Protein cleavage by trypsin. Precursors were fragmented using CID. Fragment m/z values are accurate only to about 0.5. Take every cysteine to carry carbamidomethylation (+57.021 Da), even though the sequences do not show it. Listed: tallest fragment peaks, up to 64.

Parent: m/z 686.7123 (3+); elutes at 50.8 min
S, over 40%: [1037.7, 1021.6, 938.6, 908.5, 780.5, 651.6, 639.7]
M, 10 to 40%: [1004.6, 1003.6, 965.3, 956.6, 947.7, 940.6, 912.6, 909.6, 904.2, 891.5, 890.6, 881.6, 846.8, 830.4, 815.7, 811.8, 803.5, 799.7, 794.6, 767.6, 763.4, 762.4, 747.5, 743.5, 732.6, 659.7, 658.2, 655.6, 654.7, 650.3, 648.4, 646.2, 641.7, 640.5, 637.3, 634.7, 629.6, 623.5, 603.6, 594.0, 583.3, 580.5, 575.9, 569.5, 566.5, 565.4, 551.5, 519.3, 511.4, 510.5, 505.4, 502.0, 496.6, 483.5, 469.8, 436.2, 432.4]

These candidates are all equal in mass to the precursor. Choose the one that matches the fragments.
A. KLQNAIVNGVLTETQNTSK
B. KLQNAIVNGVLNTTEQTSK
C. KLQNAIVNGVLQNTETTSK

C, sequence KLQNAIVNGVLQNTETTSK. Matched fragment ions of the b and y series: 14 for A, 15 for B and 20 for C.

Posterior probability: 0.99
Fragment ions:
y5 565.4
y7 780.5
y8 908.5
y9 1021.6
y9(2+) 511.4
y12(2+) 646.2
b7 767.6
b8 881.6
b9 938.6
b9(2+) 469.8
b10 1037.7
b10(2+) 519.3
b11(2+) 575.9
b12(2+) 639.7
b14(2+) 747.5
y6-H2O 648.4
y7-H2O 762.4
y7-NH3 763.4
y8-NH3 891.5
b18(2+) or y18-H2O(2+) 956.6
y8+i 909.6